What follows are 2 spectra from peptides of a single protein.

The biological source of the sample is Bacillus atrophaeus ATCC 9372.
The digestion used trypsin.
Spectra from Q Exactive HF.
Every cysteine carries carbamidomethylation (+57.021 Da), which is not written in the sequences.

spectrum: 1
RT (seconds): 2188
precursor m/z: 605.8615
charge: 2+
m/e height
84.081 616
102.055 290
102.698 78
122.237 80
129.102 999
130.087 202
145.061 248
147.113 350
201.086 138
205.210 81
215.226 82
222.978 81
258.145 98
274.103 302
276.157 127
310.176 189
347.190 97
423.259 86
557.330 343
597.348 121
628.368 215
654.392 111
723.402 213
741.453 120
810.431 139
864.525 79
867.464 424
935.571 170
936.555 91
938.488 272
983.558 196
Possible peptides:
1. KVNQLAPIAEK [99%]
Assigned peaks: y1 = 147.113 | y2 = 276.157 | y3 = 347.190 | y5 = 557.330 | y6 = 628.368 | y7 = 741.453 | y9 = 983.558 | b6 = 654.392 | b8 = 864.525 | b9 = 935.571 | y1-18 = 129.102 | y1-17 = 130.087 | y2-18 = 258.145 | precursor-17^2 = 597.348 | imm. K-17 = 84.081 | imm. E = 102.055
Likely co-fragmented peptide: SGEAGSGSGVIYK [z=2] - b2 = 145.061 | b3 = 274.103 | y2 = 310.176 | y3 = 423.259 | y7 = 723.402 | y9 = 867.464

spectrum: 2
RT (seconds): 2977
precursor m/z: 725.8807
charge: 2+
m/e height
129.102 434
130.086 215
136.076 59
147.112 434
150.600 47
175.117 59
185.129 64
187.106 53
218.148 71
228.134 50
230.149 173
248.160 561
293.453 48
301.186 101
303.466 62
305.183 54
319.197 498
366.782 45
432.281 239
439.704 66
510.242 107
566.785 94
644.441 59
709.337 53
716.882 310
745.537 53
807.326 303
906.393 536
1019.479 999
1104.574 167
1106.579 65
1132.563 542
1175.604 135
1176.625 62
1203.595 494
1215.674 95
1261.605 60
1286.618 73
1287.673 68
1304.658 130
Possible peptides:
1. EYNREDVIIATK [99%]
Assigned peaks: y1 = 147.112 | y2 = 248.160 | y3 = 319.197 | y4 = 432.281 | b6 = 807.326 | b7 = 906.393 | b8 = 1019.479 | b8^2 = 510.242 | b9 = 1132.563 | b9^2 = 566.785 | b10 = 1203.595 | b11 = 1304.658 | y1-18 = 129.102 | y1-17 = 130.086 | y2-18 = 230.149 | y3-18 = 301.186 | a9 = 1104.574 | a10 = 1175.604 | int(IA) = 185.129 | imm. Y = 136.076

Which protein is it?
IolS (BATR1942_17900, A0ABM5M2W5).

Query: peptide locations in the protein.
EYNREDVIIATK (73-84), KVNQLAPIAEK (244-254).

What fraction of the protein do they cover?
The covered part amounts to 23 of 310 residues (7%).